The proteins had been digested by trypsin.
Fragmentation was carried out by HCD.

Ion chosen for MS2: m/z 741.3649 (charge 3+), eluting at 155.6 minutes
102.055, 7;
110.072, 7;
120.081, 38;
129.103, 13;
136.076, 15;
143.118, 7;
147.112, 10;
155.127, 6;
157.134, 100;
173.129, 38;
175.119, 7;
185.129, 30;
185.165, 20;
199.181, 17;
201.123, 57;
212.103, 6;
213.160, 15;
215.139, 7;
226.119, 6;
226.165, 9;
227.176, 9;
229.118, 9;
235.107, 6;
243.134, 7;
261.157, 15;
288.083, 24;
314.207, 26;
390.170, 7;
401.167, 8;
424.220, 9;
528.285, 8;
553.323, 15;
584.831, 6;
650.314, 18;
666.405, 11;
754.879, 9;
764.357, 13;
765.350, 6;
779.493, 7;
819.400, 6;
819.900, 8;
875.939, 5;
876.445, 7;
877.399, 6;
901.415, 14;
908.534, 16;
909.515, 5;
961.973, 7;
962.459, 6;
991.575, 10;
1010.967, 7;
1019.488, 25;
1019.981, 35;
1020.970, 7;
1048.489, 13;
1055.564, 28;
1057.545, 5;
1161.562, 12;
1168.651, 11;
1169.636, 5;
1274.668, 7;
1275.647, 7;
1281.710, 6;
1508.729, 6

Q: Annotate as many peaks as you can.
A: [(147.11, "y1+ +K"), (261.16, "y2+ +N"), (424.22, "y3+ +Y"), (650.31, "y5+ +PE"), (764.36, "y6+ +N"), (901.42, "y7+ +H"), (1048.49, "y8+ +F"), (1161.56, "y9+ +L"), (1274.67, "y10+ +I"), (1508.73, "y12+ +SF"), (754.88, "y12++"), (819.40, "y13++ +E"), (875.94, "y14++ +L"), (961.97, "y16++ +GD"), (1019.49, "y17++ +D"), (185.13, "b2+ +AL"), (129.10, "y1-H2O+"), (1010.97, "y17-NH3++"), (157.13, "a2+"), (199.18, "internal IL-CO"), (201.12, "internal LD-CO"), (212.10, "internal NP"), (215.14, "internal LE-CO"), (227.18, "internal IL"), (229.12, "internal LD"), (235.11, "internal SF"), (243.13, "internal LE"), (288.08, "internal DGD"), (401.17, "internal LDGD"), (102.06, "immonium E"), (110.07, "immonium H"), (120.08, "immonium F"), (136.08, "immonium Y"), (819.90, "y13++ isotope"), (876.45, "y14++ isotope"), (1019.98, "y17++ isotope")]

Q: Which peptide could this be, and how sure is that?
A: ALDGDLESFILFHNPEYNK
Confidence: 0.99

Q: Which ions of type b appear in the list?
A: b2.